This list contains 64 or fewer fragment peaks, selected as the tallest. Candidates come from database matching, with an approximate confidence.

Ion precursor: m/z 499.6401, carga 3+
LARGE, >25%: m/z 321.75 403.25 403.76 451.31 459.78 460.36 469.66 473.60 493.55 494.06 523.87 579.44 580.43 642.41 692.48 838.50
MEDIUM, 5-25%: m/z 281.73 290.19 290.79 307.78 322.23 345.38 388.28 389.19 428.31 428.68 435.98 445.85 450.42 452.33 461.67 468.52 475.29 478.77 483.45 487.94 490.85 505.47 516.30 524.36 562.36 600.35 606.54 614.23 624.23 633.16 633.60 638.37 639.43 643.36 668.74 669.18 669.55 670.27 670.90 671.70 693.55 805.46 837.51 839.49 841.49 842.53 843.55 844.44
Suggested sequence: (+304.21)-LSHYLQK(+304.21) (0.98)
Molecular formula: C57[13C]14H115N13[15N]4O17; Theoretical neutral mass: 1495.9008 Da; Error: -1.6 ppm; Matched intensity: 50%; Backbone bonds with an ion: 5 of 6; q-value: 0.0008; Taxon: Homo sapiens; Measured neutral mass: 1495.898 Da; Order taken from the database: L1-S2
Peak annotations: 403.25 (b(4)++), 579.44 (y(2)), 451.31 (y(1)), 459.78 (b(5)++), 692.48 (y(3)), 494.06 (prec-H2O+++), 642.41 (b(3)), 321.75 (b(3)++), 523.87 (b(6)++), 580.43 (y(2) 13C), 562.36 (y(2)-NH3), 452.33 (y(1) 13C), 693.55 (y(3) 13C), 505.47 (b(2)), 643.36 (b(3) 13C), 428.31 (y(4)++), 805.46 (b(4))

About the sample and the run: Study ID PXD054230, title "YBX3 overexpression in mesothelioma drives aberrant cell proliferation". Organism(s): Homo sapiens. Conditions of this sample: material: cultured cells; mixed conditions: mesothelioma patient-derived cell lines 7T, 8T, 13T and healthy primary control cells. Digestion: trypsin. The instrument was Orbitrap Fusion Lumos, and the fragmentation method was CID. Fragments were measured at unit resolution, so match them within 0.5 m/z.